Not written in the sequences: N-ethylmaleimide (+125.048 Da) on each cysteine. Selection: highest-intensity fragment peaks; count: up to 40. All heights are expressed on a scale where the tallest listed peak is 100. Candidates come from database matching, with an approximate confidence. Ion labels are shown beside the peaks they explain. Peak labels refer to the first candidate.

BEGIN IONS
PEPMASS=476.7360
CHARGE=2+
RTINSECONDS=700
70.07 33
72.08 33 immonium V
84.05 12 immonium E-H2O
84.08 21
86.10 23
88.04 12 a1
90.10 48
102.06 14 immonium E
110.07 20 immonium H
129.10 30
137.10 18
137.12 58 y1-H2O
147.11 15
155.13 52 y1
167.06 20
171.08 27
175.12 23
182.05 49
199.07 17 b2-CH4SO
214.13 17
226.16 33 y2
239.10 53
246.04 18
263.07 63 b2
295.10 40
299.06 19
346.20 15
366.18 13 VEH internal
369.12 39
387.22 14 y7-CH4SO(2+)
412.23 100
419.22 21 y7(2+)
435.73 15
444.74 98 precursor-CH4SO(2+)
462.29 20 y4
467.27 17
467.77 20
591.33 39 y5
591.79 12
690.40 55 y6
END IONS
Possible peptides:
- DM(+15.99)VEHVAK(+8.01) - 0.99
PTMs: oxidation on M2 and a heavy SILAC label on K8; Cleavages seen: 6 of 7; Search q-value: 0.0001; Neutral mass: 951.457 Da; Residues whose order the peaks leave open: H5-V6

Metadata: The biological material was derived from Drosophila melanogaster. The sample: strain: S2R+; material: cells; silac mix: Hakai knockdown (heavy) vs lacZ control knockdown (light), forward. The protease used was trypsin. For these measurements the instrument was Q Exactive Plus and fragmentation was done by HCD.